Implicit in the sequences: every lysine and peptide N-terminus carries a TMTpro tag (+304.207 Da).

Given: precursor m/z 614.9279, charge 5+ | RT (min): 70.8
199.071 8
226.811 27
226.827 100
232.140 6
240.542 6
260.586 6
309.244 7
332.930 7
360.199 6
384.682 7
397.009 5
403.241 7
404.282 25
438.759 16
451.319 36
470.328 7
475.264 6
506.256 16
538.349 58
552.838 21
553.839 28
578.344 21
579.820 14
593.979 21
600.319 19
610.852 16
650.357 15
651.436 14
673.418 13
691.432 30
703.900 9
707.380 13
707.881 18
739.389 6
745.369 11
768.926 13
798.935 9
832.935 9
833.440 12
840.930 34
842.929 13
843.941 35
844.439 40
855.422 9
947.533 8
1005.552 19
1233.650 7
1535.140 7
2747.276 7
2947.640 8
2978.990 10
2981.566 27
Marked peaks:
m/z 451.319: y1+
m/z 538.349: y2+
m/z 651.436: y3+
m/z 404.282: b1+
m/z 578.344: b3+
m/z 691.432: b4+
m/z 1005.552: b7+
m/z 438.759: y5-NH3++
m/z 673.418: b4-H2O+
Shortlist:
1. VSSLNAEIASASEEQSNGVNQISK (probable)
Modified residues: only the fixed ones; Elemental formula: C116[13C]14H218N32[15N]4O48; Theoretical neutral mass: 3069.6075 Da; Precursor mass error: -1.4 ppm; Intensity explained: 26%; Protein match: Putative methyl accepting chemotaxis protein (Bd1340, Q6MNB9); Residues: 405-428; Protein's organism: Bdellovibrio bacteriovorus

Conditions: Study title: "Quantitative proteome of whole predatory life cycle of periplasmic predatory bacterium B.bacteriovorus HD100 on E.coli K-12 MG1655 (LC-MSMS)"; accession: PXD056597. The sample material stems from Bdellovibrio bacteriovorus HD100. Recorded for this sample: strain: HD100 and K-12 MG1655; material: cell pellet; genotype: wild type; medium: Ca/HEPES buffer. The protein sample was treated with trypsin for digestion. Instrument used: Orbitrap Fusion Lumos.